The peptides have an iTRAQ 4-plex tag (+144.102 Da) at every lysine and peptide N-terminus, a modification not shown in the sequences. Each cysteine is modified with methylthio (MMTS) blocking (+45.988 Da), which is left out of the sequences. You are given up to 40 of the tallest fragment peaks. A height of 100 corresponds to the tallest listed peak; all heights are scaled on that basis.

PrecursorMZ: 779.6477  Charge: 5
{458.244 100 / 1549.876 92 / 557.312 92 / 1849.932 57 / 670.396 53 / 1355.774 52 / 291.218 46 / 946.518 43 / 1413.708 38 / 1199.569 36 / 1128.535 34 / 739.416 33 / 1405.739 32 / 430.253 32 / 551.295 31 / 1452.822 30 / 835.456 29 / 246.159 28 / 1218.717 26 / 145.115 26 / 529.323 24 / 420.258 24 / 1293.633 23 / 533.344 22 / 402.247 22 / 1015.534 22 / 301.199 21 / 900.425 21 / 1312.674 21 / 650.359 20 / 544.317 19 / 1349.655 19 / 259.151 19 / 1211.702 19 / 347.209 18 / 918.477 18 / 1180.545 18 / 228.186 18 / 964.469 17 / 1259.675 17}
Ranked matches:
  NAQVLSEEGGAVKYDLLVAVPPHKGQEVIEK, 90%
Modifications: only the fixed ones; Molecular formula: C164[13C]12H289N43[15N]4O51; Precursor error: +7.0 ppm; Explained intensity: 60%; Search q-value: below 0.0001; From protein: NAD(P)/FAD-dependent oxidoreductase (DN052_09350, A0A2W1K2S0); Location: 227-257; Species: Acidithiobacillus ferrooxidans; Stretches of unproven order: A2-Q3, S6-E8, G9-D15, L16-V20, G25-V28
Peak identities:
291.218,y1
420.258,y2
533.344,y3
946.518,y7
1218.717,y8
1355.774,y9
1452.822,y10
1549.876,y11
259.151,b1
458.244,b3
557.312,b4
670.396,b5
1015.534,b8
1849.932,b15
402.247,y2-H2O
739.416,b6-H2O
430.253,a3
650.359,int VKYD

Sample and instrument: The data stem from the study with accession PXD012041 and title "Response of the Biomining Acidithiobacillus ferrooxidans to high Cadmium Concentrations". The material is from Acidithiobacillus ferrooxidans ATCC 53993. Cells washed, sonicated; proteins precipitated, reduced (TCEP), alkylated (MMTS), trypsin-digested, iTRAQ 4-plex labelled (114 control, 115 adapted 100 mM CdSO4, 116 75 mM CdSO4 shock), pooled; nanoLC C18 250 min gradient, TripleTOF 5600 IDA. Peptides were produced with trypsin as the protease. These spectra were measured on TripleTOF 5600.